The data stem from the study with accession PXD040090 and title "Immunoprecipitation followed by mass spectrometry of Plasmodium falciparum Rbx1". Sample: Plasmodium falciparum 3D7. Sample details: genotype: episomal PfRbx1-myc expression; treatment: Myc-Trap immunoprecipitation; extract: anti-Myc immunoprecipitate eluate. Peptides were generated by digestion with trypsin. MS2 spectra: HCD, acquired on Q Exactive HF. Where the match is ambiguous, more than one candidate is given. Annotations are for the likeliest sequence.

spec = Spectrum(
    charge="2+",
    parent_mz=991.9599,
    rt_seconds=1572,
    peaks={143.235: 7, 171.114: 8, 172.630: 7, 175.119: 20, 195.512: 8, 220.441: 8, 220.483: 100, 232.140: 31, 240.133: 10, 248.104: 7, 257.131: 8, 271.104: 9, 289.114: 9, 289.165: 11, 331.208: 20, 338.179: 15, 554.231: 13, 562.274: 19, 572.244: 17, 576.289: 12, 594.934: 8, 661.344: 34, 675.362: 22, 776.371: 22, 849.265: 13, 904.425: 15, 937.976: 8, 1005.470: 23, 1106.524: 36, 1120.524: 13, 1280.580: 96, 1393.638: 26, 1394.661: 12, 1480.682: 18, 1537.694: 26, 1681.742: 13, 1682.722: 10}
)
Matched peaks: 1280.580: y11; 1106.524: y10; 661.344: y6; 232.140: y2; 1393.638: y12; 1537.694: y14; 1005.470: y9; 776.371: y7; 175.119: y1; 331.208: y3; 562.274: y5; 1480.682: y13; 572.244: b7-H2O; 904.425: y8; 1681.742: y16; 289.114: int GSGS; 171.114: b2
Suggested sequence: IGMGSGSIC[+71.0371]TTQDVC[+57.0215]AVGR
Estimated probability: 0.90
Molecular formula: C78H135N25O29S3
Calculated monoisotopic mass: 1981.9020 Da
Precursor error: +1.7 ppm
Matched intensity: 59%
Bonds covered: 15 of 18
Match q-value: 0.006
Protein: Inosine-5'-monophosphate dehydrogenase (PF3D7_0920800, Q8I2U5)
Protein positions: 306-324
Stretches of unproven order: I1-G2, G4-S5, C15-A16